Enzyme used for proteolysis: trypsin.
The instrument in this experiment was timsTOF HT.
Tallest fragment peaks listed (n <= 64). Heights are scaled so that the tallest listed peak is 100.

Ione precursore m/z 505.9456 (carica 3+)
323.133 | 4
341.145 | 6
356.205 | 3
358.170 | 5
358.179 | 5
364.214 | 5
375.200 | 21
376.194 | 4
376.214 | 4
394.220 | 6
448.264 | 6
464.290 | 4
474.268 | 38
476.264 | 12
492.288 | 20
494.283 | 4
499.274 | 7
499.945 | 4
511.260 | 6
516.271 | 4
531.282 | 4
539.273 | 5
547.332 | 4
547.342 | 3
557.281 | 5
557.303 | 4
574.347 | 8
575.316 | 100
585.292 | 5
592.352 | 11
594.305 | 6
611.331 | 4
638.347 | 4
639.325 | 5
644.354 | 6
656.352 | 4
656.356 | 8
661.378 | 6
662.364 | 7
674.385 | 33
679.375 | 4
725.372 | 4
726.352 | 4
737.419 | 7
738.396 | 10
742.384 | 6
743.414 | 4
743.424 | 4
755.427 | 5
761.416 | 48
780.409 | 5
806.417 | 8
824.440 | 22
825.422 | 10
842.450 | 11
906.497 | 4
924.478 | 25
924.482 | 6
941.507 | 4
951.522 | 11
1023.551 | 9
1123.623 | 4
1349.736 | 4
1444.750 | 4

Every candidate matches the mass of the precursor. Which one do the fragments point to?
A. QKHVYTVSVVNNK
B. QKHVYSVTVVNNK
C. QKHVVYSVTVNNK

C; QKHVVYSVTVNNK. The matched b and y ions number 5 for A, 7 for B and 11 for C.

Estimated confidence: 0.99
What each peak is: 358.170 = y3-NH3, 375.200 = y3, 376.214 = b3-H2O, 394.220 = b3, 474.268 = y4, 476.264 = b4-NH3, 499.945 = p-H2O(3+), 557.303 = y5-H2O, 574.347 = b5-H2O, 575.316 = y5, 592.352 = b5, 674.385 = y6, 737.419 = b6-H2O, 738.396 = b6-NH3, 743.414 = y7-H2O, 755.427 = b6, 761.416 = y7, 824.440 = b7-H2O, 825.422 = b7-NH3, 842.450 = b7, 924.478 = y8, 1023.551 = y9, 1123.623 = b10-H2O